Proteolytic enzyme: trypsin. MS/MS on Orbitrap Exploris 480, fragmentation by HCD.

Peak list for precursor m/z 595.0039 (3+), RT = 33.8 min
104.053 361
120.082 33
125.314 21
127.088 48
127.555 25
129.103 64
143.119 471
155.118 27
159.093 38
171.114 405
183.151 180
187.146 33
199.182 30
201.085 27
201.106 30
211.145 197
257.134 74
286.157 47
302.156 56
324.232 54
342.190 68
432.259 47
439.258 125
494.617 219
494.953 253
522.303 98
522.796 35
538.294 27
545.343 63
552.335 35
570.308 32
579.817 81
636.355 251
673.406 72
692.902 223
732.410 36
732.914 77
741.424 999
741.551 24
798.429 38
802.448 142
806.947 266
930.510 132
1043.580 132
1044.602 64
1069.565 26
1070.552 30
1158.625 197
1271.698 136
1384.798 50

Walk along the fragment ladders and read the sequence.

Neutral mass 1781.990 Da (precursor m/z 595.0039, 3+).

y ladder, read from the C-terminal end, beginning with water plus a proton (19.018):
y? 432.259: +413.241 = an unassigned stretch
y? 545.343: +113.084 = L/I
y? 673.406: +128.063 = Q
y? 802.448: +129.042 = E
y? 930.510: +128.062 = Q
y? 1043.580: +113.070 = L/I
y? 1158.625: +115.045 = D
y? 1271.698: +113.073 = L/I
y? 1384.798: +113.100 = L/I
Going from the last y ion to the whole peptide (MH+): 398.20 = an unassigned stretch

b ladder as read from the N-terminus, with a proton (1.007) as the base:
b2 171.114: +170.107 = a gap that could be A + V, or G + L/I
b3 302.156: +131.042 = M

From b 302.156, y 1384.798 and the neutral mass: 97.05 = P

These steps get as far as {170.107}MPLLDLQEQL{413.241}, leaving the gaps open. Mass does not tell L from I, so L stands for either.

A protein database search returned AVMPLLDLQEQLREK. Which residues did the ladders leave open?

- AV: calculated 170.106, observed 170.107
- REK: calculated 413.239, observed 413.241
Total: 1781.971 Da calculated, 1781.990 Da from the precursor.

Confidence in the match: 0.99
Ions assigned: y12^2+ at 741.424 | a2 at 143.119 | b2 at 171.114 | imm(M) at 104.053 | y13^2+ at 806.947 | y12^3+ isotope at 494.953 | y10^2+ at 636.355 | y11^2+ at 692.902 | y12^3+ at 494.617 | y9 at 1158.625 | PL internal at 211.145 | PL-CO internal at 183.151 | y6 at 802.448 | y10 at 1271.698 | y7 at 930.510 | y8 at 1043.580 | PLLD internal at 439.258 | y8^2+ at 522.303 | y9^2+ at 579.817 | y12-NH3^2+ at 732.914 | y5 at 673.406 | MPL internal at 342.190 | y1-H2O at 129.103 | y4 at 545.343 | b3 at 302.156 | PLL internal at 324.232 | y11 at 1384.798 | y3 at 432.259 | y13-NH3^2+ at 798.429 | y12-H2O^2+ at 732.410